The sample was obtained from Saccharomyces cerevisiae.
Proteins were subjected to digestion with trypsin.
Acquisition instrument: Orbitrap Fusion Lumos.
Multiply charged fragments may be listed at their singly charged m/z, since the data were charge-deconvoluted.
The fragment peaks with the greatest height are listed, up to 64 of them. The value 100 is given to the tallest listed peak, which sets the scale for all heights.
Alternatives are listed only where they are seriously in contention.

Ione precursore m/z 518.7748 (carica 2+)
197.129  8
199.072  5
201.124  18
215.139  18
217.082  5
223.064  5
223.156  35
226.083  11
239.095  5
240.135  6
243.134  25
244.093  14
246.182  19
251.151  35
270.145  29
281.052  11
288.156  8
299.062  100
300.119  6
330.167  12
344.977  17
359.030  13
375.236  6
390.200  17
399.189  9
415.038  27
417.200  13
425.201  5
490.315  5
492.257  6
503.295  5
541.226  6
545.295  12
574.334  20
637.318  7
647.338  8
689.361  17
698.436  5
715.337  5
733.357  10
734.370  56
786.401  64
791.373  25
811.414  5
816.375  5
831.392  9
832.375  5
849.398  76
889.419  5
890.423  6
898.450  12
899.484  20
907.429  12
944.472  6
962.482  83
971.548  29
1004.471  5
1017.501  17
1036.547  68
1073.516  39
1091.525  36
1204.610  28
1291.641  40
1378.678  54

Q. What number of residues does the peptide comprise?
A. The peptide has 10 residues.

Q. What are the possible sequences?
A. HLGPSPSDVK, probability 0.99

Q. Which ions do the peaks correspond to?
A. 246.18 y2 +VK, 545.30 y5 +PSD, 786.40 y8 +GPS, 899.48 y9 +L, 251.15 b2 +HL, 492.26 b5 +GPS, 791.37 b8 +PSD, 223.16 a2, 1036.55 p

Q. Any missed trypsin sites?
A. Zero missed sites.

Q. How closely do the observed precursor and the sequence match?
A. Computed m/z 518.7747, giving +0.1 ppm error.